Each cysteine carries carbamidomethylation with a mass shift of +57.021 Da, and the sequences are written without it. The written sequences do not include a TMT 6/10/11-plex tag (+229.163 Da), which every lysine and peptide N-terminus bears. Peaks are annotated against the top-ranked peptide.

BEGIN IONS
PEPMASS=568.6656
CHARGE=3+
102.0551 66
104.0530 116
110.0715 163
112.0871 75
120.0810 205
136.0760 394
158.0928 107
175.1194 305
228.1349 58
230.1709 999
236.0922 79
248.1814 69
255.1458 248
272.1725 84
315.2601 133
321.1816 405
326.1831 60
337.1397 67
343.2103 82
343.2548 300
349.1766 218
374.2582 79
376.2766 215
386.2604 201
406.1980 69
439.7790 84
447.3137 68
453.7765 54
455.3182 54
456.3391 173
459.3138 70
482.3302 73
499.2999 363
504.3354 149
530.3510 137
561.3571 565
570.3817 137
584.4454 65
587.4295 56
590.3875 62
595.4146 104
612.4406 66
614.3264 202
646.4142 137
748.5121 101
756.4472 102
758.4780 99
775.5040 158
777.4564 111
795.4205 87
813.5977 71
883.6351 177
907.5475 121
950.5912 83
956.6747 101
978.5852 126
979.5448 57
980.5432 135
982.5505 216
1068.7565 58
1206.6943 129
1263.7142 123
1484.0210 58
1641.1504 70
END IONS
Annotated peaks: 175.1194 -> y1+ +R | 272.1725 -> y2+ +P | 343.2103 -> y3+ +A | 499.2999 -> y5+ +GV | 614.3264 -> y6+ +D | 612.4406 -> b3+ +RLL | 775.5040 -> b4+ +Y | 453.7765 -> b5++ +M | 158.0928 -> y1-NH3+ | 255.1458 -> y2-NH3+ | 326.1831 -> y3-NH3+ | 482.3302 -> b2-NH3+ | 595.4146 -> b3-NH3+ | 758.4780 -> b4-NH3+ | 584.4454 -> a3+ | 228.1349 -> int. GVA | 104.0530 -> immonium M | 112.0871 -> immonium R-NH3 | 136.0760 -> immonium Y | 230.1709 -> tag ion
Peptide matches:
* RLLYMAIDGVAPR, high
Share of listed intensity explained: 39%
Bonds covered: 8 of 12
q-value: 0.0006
Taxon: Homo sapiens
Measured neutral mass: 1702.975 Da
Residues whose order the peaks leave open: R1-L3, A6-I7, G9-V10

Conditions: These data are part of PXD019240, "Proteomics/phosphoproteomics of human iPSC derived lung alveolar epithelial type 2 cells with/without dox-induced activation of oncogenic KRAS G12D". The sample comes from Homo sapiens. Sample conditions: strain: iPSC line with NKX2-1 GFP and SFTPC tdTomato reporters; material: iPSC-derived alveolar epithelial type 2 cells; genotype: doxycycline-inducible KRAS G12D in AAVS1; extract: whole proteome; tmt mix: doxycycline vs vehicle. Digestion of the proteins employed trypsin. Instrument = Q Exactive HF-X. Peaks come from MaxQuant's processed lists, in which most multiply charged fragments are given as 1+.